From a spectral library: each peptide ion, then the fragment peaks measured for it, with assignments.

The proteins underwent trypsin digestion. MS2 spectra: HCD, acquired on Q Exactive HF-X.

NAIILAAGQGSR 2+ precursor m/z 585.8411
110.073 3
113.073 2
120.083 4
129.104 13
130.088 4
141.068 5
147.115 7
157.136 2 internal-AI-CO
158.095 33 a2
175.121 6 y1
185.131 3 internal-AI
186.090 56 b2
197.131 2
199.183 11 internal-II-CO
215.141 10
227.178 8 internal-II
228.137 2
240.138 5
243.137 2
254.154 2
271.180 14 a3
276.175 2
281.164 6 b3-H2O
282.148 8 b3-NH3
294.185 14
298.216 3 internal-AII
299.147 2
299.175 100 b3
300.923 3
302.151 2 y3-NH3
319.174 4 y3
328.167 2 internal-AAGQ
367.240 3
370.212 4
384.266 3 a4
395.235 3 b4-NH3
412.260 22 b4
417.724 2
441.254 2
447.236 3 y4
448.248 2
466.273 3
483.299 3
487.234 2 y5-NH3
504.259 30 y5
525.349 3 b5
537.312 2
558.270 2 y6-NH3
575.297 36 y6
579.359 2 b6-NH3
596.384 2 b6
629.312 3 y7-NH3
634.305 2
646.335 68 y7
741.391 3
742.390 3 y8-NH3
759.420 84 y8
855.486 3 y9-NH3
858.421 4
872.506 99 y9
876.433 11
927.481 5
985.590 18 y10
1066.619 2
Chance of being right: 0.99